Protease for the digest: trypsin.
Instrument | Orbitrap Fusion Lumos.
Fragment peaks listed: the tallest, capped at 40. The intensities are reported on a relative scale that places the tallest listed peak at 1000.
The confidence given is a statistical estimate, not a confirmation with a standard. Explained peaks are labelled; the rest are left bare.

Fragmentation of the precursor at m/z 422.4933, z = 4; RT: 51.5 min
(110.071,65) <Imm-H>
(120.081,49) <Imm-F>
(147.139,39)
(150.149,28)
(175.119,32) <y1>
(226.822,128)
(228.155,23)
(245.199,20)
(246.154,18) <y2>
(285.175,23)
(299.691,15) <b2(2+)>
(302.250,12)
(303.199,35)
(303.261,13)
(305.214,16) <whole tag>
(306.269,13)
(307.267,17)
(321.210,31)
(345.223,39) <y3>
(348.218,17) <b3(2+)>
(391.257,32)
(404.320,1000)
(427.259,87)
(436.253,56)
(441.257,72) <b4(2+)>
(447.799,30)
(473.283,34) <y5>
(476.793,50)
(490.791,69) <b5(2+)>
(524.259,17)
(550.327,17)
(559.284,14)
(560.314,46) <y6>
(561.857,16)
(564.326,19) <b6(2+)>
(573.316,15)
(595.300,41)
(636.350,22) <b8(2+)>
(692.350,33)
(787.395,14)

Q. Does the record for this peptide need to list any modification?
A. Yes. On the peptide: a TMTpro tag on the N-terminus.

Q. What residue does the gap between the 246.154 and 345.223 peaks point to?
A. Taking the difference yields 99.069, in agreement with valine (V), residue mass 99.068.

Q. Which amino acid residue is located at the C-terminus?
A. Arginine, written R.

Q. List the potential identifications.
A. (tmtpro)-RHPWVFSGAVAR - confident, 99%

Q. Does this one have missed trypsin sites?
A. 1: after R1.